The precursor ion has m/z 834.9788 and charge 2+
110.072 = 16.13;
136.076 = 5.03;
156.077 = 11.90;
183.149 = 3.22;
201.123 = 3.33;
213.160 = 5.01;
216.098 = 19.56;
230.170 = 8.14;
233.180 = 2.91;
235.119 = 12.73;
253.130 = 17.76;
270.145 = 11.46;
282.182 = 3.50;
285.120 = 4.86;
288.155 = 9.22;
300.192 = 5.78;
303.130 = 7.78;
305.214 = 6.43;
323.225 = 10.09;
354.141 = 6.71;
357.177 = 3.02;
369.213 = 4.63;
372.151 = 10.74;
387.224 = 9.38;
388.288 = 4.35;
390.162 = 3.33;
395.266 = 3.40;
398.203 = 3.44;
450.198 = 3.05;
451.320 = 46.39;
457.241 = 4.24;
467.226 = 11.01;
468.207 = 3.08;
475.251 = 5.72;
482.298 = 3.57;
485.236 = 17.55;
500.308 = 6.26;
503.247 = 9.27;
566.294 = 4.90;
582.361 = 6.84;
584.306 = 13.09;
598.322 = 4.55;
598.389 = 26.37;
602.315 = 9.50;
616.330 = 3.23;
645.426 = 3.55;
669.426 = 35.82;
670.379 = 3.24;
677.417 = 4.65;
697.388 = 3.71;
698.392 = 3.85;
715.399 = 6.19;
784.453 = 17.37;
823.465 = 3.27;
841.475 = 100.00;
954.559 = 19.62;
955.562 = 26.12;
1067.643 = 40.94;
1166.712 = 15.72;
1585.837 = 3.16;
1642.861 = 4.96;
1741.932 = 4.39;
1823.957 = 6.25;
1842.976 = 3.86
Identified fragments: int SL 201.123, int LV 213.160, b2 216.098, int SSL-18 270.145, int SLV-18 282.182, b3-18 285.120, int SSL 288.155, int SLV 300.192, b3 303.130, cleaved tag 305.214, int IGDA 357.177, b4-18 372.151, int SSLV 387.224, b4 390.162, y1 451.320, a5 475.251, b5-18 485.236, b5 503.247, b6-18 584.306, y2 598.389, b6 602.315, y3 669.426, b7-18 697.388, b7 715.399, y4 784.453, y5-18 823.465, y5 841.475, y6 954.559, y7 1067.643, y8 1166.712
Likeliest peptide: SQSSLVLIGDAFK[TMTpro], 99%
Modifications: a TMTpro tag on K13
Formula: C69[13C]7H126N16[15N]2O23
Precursor mass error: +0.7 ppm
Explained intensity: 68%
Backbone bonds with an ion: 11 of 12
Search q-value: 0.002
From protein: Myomesin-2 (MYOM2, P54296)
Location: 1099-1111
Taxon: Homo sapiens

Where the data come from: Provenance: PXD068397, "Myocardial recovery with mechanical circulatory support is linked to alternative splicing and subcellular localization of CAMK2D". Sampled organism(s): Homo sapiens. enzyme=trypsin. These spectra were measured on Q Exactive HF-X. Multiply charged fragments may be listed at their singly charged m/z, since the data were charge-deconvoluted.